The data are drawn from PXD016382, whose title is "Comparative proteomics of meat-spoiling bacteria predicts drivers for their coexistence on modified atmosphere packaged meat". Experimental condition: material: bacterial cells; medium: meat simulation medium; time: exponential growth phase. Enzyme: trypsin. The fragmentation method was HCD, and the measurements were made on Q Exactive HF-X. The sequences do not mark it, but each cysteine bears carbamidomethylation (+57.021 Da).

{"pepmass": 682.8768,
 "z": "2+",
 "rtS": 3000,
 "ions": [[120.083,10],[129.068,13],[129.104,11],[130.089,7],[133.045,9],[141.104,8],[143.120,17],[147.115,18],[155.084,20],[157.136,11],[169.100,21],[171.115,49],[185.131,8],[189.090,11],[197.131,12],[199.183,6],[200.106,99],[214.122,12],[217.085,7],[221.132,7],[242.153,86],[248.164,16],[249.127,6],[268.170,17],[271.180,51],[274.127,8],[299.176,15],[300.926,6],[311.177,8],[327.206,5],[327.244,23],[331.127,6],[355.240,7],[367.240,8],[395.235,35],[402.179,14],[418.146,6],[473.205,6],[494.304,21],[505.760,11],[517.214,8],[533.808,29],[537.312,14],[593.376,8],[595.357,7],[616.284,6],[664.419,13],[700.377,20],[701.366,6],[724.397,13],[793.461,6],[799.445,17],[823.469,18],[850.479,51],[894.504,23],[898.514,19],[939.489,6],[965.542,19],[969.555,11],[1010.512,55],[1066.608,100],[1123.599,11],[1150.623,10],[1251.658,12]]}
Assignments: 147.115 [y1] | 248.164 [y2] | 395.235 [y3] | 494.304 [y4] | 593.376 [y5] | 664.419 [y6] | 793.461 [y7] | 850.479 [y8] | 1010.512 [y9] | 505.760 [y9++] | 1123.599 [y10] | 1251.658 [y12] | 171.115 [b2] | 242.153 [b3] | 355.240 [b4] | 129.104 [y1-H2O] | 130.089 [y1-NH3] | 143.120 [a2] | 327.244 [a4] | 418.146 [int(CGEA)] | 120.083 [F immonium] | 133.045 [C(cam) immonium]
Peptide call: IGALCGEAVVFTK
Match probability: 99%
PTMs: only the fixed ones
Elemental formula: C61H101N15O18S
Theoretical neutral mass: 1363.7170 Da
Error: +16.2 ppm
Matched intensity: 40%
Bond coverage: 12 of 12
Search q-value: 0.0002
Probable co-eluting peptide: AGAVPAVVYGYGIK [z=2] - 129.068 [b2] | 200.106 [b3] | 299.176 [b4] | 537.312 [y5] | 700.377 [y6] | 799.445 [y7] | 898.514 [y8] | 969.555 [y9] | 1066.608 [y10]